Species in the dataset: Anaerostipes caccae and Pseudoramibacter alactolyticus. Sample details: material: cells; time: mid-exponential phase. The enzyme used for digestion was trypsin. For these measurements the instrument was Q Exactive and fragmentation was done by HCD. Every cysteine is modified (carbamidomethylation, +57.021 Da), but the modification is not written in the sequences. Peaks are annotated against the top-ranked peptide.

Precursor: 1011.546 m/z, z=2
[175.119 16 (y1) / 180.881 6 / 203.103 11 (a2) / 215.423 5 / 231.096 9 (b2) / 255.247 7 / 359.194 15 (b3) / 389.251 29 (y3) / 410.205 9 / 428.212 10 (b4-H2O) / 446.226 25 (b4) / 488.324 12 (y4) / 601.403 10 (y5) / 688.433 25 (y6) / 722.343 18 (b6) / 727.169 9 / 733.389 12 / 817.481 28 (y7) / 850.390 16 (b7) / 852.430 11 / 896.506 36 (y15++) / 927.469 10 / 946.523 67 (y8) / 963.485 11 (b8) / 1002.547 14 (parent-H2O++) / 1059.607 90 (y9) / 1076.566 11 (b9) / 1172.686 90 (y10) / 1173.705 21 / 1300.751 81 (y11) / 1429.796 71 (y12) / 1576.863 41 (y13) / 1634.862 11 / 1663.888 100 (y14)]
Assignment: TEKSFEQLLEESLVTIR
Reliability: secure
PTMs: none
Monoisotopic mass: 2021.0681 Da
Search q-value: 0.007
Source protein: 4-hydroxy-3-methylbut-2-enyl diphosphate reductase (ispH, B0MJ43)
Peptide ends: one end was not made by the enzyme
Stretches of unproven order: T1-E2, T15-I16